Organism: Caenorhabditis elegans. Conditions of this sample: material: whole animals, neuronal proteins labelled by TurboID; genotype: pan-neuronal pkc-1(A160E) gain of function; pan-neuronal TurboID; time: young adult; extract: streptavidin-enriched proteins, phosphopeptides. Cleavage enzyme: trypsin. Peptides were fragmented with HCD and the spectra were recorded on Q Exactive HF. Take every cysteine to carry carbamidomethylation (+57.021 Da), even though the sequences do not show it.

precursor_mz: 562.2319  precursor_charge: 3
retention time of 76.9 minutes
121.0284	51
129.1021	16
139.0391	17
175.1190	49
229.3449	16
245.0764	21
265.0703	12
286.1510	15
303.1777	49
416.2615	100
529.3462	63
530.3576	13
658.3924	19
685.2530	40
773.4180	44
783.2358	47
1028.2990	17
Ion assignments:
  175.1190 y1 +R
  303.1777 y2 +Q
  416.2615 y3 +L
  529.3462 y4 +L
  658.3924 y5 +E
  773.4180 y6 +D
  783.2358 b7
  286.1510 y2-NH3
  685.2530 b7-H3PO4
  245.0764 internal-DE
Candidates:
- GRGS(ph)DDDEDELLQR	high, 99%
Chemical formula: C62H102N21O32P
Calculated mass: 1683.6737 Da
Error: +0.1 ppm
Cleavages seen: 7 of 13
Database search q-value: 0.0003
Protein: Nipped-B-like protein scc-2 (scc-2, Q95XZ5)
Position in protein: 543-556
Taxon: Caenorhabditis elegans